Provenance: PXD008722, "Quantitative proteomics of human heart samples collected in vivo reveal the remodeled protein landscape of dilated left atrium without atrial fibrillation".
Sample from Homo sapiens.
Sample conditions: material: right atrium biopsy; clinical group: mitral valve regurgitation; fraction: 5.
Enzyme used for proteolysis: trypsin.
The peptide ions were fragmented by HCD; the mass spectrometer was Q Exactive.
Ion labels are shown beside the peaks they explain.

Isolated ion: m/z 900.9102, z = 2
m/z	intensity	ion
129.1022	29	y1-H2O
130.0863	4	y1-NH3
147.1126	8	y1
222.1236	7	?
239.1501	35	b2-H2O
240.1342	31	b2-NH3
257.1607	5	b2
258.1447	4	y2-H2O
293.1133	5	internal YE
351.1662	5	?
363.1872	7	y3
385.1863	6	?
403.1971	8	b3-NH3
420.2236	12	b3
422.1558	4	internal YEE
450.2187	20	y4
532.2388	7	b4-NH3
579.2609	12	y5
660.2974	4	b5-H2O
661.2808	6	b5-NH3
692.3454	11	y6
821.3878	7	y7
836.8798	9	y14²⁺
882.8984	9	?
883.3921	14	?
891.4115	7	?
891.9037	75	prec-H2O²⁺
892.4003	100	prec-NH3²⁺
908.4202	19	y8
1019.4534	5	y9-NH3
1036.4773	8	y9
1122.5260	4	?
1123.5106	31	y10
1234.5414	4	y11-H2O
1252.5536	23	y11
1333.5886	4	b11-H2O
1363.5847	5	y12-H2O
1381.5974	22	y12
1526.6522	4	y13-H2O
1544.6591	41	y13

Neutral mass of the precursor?
Evaluating 2 × (m/z − 1.00728) gives 1799.806 Da.

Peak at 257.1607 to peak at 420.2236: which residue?
Peak-to-peak difference 163.0629; matches tyrosine (Y), residue mass 163.0633.

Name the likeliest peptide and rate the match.
- QKYEESQSELESSQ[Deamidated]K 0.98

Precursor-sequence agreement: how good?
By calculation the m/z is 900.9103, which means an error of -0.2 ppm.

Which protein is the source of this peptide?
Myosin-6 (MYH6, P13533), residues 1460 to 1474 (not unique: other genes encoding it, 1).

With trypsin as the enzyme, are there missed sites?
1: after K2.